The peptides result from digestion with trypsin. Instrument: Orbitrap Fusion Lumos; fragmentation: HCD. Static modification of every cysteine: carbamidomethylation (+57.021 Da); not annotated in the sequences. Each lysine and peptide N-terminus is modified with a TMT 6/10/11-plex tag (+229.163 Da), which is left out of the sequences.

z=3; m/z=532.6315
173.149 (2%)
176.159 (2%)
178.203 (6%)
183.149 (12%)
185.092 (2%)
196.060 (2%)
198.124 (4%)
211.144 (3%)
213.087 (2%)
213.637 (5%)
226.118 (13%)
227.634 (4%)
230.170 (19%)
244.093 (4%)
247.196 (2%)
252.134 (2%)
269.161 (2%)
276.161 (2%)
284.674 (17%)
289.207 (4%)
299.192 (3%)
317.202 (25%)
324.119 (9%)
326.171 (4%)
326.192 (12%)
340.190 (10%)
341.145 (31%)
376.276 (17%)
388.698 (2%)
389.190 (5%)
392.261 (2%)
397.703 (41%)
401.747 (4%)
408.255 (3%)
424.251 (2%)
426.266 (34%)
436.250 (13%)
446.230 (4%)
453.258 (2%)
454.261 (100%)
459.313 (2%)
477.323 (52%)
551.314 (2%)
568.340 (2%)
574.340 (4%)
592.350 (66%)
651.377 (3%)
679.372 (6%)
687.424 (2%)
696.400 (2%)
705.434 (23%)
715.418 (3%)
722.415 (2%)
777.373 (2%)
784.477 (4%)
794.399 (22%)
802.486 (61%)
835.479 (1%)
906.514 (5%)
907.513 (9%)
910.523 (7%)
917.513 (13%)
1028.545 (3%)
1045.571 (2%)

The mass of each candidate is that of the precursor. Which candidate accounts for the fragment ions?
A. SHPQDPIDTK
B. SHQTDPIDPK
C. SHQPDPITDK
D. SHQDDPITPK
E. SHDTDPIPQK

Answer A: SHPQDPIDTK. Tally of matched b and y ions: 18 for A, 4 for B, 14 for C, 4 for D and 4 for E.

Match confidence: 99%
Peak annotations:
y1+ 376.276
y2+ 477.323
y3+ 592.350
y4+ 705.434
y5+ 802.486
y5++ 401.747
y6+ 917.513
y7+ 1045.571
b1+ 317.202
b2+ 454.261
b2++ 227.634
b3+ 551.314
b3++ 276.161
b4+ 679.372
b4++ 340.190
b5+ 794.399
b5++ 397.703
b6++ 446.230
y2-H2O+ 459.313
y3-H2O+ 574.340
y4-H2O+ 687.424
y5-H2O+ 784.477
y7-NH3+ 1028.545
b2-H2O+ 436.250
b5-NH3+ 777.373
b5-H2O++ 388.698
b5-NH3++ 389.190
a1+ 289.207
a2+ 426.266
a4+ 651.377
int(PI-CO) 183.149
int(DP-CO) 185.092
int(PQ-CO) 198.124
int(PI) 211.144
int(DP) 213.087
int(PQ) 226.118
int(QD) 244.093
int(DPI) 326.171
int(PQD) 341.145
tag ion 230.170